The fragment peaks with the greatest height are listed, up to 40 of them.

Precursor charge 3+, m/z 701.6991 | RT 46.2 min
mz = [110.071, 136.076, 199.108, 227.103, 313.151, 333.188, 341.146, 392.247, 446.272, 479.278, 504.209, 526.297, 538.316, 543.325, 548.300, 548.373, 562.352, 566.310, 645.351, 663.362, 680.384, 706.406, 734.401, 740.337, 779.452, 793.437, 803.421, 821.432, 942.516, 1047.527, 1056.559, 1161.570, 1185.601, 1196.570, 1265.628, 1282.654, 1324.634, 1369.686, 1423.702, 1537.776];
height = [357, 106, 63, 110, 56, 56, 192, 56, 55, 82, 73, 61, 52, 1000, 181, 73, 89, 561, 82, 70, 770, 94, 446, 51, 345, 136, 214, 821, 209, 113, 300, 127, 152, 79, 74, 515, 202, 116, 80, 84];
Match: (tmtpro)-SSSPASPENYVHPLTGR (firm)
Modified residues: a TMTpro tag on the N-terminus
Monoisotopic mass: 2102.0717 Da
Precursor mass error: +1.8 ppm
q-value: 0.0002
Peak labels: 110.07 (Imm-H), 136.08 (Imm-Y), 199.11 (PE-CO internal), 227.10 (PE internal), 333.19 (y3), 341.15 (PEN internal), 392.25 (b1), 446.27 (y4), 479.28 (b2), 504.21 (PENY internal), 526.30 (y5-NH3), 538.32 (a3), 543.33 (y5), 548.30 (b3-H2O), 566.31 (b3), 645.35 (b4-H2O), 663.36 (b4), 680.38 (y6), 706.41 (a5), 734.40 (b5), 740.34 (PENYVH internal), 779.45 (y7), 793.44 (a6), 803.42 (b6-H2O), 821.43 (b6), 942.52 (y8), 1047.53 (b8), 1056.56 (y9), 1161.57 (b9), 1185.60 (y10), 1265.63 (y11-NH3), 1282.65 (y11), 1324.63 (b10), 1369.69 (y12), 1423.70 (b11), 1537.78 (y14)

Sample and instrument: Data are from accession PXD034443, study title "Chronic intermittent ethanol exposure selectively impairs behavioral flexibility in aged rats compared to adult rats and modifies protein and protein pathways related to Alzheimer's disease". Species of origin: Rattus norvegicus. Recorded for this sample: material: hippocampus; time: young adult (8 weeks old at start); tmt mix: ethanol gavage and water gavage rats; fraction: 22. Digest: trypsin. Measurements were performed with Q Exactive HF as the instrument.